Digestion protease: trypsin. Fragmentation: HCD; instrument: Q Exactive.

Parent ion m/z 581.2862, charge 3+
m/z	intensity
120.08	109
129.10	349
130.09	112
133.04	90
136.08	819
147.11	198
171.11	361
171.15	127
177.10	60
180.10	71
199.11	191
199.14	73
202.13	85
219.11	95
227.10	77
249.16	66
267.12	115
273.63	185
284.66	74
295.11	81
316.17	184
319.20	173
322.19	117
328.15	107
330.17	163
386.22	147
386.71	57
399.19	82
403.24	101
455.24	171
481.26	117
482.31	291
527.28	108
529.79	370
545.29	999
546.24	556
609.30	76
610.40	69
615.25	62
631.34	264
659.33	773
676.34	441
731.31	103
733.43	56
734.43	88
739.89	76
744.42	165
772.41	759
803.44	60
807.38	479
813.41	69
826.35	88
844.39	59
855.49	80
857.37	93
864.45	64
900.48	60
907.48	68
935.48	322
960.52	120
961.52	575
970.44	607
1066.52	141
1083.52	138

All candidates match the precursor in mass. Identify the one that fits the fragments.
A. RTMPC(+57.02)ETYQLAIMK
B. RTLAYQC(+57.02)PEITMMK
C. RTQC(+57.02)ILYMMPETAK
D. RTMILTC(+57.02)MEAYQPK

Candidate C: RTQC(+57.02)ILYMMPETAK.

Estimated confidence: 99%
Fragment ions: y1-H2O = 129.10, y1-NH3 = 130.09, imm C(cam) = 133.04, imm Y = 136.08, y1 = 147.11, int PE-CO = 199.11, int PE = 227.10, int YM-CO = 267.12, b4++ = 273.63, int YM = 295.11, y3 = 319.20, int PET = 328.15, b5++ = 330.17, b3 = 386.22, b6++ = 386.71, int PETA = 399.19, y5-H2O = 527.28, y5 = 545.29, a5 = 631.34, b5 = 659.33, y6 = 676.34, a6 = 744.42, b6 = 772.41, y7 = 807.38, a7 = 907.48, b7 = 935.48, y8 = 970.44, b8 = 1066.52, y9 = 1083.52